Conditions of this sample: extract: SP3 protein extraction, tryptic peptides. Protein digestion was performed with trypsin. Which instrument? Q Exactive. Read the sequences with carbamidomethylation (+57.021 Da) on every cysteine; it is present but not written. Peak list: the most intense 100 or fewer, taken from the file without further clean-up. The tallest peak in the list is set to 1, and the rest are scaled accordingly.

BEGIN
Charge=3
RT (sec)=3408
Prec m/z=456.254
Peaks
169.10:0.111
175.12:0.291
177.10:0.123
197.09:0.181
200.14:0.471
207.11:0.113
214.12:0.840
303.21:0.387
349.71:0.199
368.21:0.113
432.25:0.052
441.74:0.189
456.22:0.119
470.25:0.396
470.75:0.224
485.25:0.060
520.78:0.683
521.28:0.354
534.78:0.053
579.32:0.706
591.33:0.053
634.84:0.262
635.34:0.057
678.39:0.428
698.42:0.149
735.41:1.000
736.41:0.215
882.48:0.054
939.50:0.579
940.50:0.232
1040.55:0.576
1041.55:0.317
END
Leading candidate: VNITGFGVFEKR
Match probability: 0.99
Formula: C63H99N17O17
Calculated monoisotopic mass: 1365.7405 Da
Backbone bonds with an ion: 10 of 11
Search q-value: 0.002
Interpreted peaks: 175.12 -> y1, 197.09 -> b2-NH3, 214.12 -> b2, 303.21 -> y2, 368.21 -> y6(2+), 432.25 -> y3, 441.74 -> y7(2+), 470.25 -> y8(2+), 470.75 -> y8(2+) isotope, 520.78 -> y9(2+), 521.28 -> y9(2+) isotope, 579.32 -> y4, 678.39 -> y5, 735.41 -> y6, 736.41 -> y6 isotope, 882.48 -> y7, 939.50 -> y8, 940.50 -> y8 isotope, 1040.55 -> y9, 1041.55 -> y9 isotope